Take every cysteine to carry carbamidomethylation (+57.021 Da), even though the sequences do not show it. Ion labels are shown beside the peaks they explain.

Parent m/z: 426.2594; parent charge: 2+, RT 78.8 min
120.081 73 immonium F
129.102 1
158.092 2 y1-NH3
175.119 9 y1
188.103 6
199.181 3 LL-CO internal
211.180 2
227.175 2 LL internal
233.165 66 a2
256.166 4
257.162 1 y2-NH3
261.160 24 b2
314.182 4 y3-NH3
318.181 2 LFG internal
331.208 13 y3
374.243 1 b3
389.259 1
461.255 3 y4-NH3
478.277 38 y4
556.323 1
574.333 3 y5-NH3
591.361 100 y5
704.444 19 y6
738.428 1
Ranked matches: {"FLLFGVR": "very high"}
Formula: C43H66N10O8
Calculated mass: 850.5065 Da
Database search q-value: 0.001
Precursor neutral mass: 850.504 Da

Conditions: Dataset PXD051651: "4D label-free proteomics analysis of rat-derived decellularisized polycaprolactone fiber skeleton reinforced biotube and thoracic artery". The sample derives from Rattus norvegicus. The sample: material: decellularized polycaprolactone fiber reinforced biotube. Digestion of the proteins employed trypsin. Spectra were acquired by HCD fragmentation; the instrument was Orbitrap Fusion.